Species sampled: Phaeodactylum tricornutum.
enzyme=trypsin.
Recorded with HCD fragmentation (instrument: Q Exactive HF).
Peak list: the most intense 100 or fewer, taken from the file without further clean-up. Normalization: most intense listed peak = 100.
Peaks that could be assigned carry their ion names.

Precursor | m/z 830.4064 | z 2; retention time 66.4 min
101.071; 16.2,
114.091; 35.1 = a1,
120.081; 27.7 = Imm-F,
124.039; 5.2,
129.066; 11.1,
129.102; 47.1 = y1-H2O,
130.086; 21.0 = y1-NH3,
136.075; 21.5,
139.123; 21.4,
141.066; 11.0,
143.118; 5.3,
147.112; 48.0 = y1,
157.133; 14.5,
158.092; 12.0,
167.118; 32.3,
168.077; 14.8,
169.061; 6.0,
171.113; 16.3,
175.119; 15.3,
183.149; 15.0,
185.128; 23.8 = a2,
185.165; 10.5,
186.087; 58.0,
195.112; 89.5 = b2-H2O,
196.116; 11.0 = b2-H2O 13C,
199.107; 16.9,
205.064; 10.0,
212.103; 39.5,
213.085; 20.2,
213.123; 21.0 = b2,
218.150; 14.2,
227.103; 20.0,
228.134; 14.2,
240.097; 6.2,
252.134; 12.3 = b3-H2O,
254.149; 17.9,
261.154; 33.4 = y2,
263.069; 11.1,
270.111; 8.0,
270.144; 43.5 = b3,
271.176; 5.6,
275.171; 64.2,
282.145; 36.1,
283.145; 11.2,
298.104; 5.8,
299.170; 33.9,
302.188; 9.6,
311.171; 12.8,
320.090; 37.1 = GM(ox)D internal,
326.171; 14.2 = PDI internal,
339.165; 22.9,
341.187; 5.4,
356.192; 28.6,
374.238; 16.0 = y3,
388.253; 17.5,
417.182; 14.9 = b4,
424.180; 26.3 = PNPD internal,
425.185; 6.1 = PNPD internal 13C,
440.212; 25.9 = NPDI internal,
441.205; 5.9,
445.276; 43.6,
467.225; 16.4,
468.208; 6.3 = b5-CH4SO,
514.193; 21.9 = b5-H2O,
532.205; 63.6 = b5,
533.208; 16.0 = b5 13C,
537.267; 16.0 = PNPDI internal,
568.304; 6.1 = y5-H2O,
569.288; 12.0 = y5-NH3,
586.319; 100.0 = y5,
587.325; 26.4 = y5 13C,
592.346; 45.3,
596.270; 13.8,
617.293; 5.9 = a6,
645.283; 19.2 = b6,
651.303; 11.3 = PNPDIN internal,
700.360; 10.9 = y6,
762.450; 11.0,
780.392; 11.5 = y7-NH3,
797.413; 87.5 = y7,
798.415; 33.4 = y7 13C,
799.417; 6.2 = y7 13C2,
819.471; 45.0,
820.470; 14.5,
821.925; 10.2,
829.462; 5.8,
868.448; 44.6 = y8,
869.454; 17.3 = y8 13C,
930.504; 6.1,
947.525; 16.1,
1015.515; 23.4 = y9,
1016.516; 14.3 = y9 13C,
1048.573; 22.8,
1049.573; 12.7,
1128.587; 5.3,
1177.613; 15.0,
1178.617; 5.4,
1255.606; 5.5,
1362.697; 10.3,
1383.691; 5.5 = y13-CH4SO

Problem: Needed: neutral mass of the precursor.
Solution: 1658.798 Da, from (m/z − 1.00728) × 2.

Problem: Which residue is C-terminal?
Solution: Lysine, K.

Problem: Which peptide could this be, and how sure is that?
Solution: (ac)-VAGM(ox)DLFAPNPDINK - 99%

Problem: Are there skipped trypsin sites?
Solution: The peptide contains none.

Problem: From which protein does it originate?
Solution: Uncharacterized protein (PTTT1_LOCUS38494, A0A8J9X6N9), residues 1 to 15.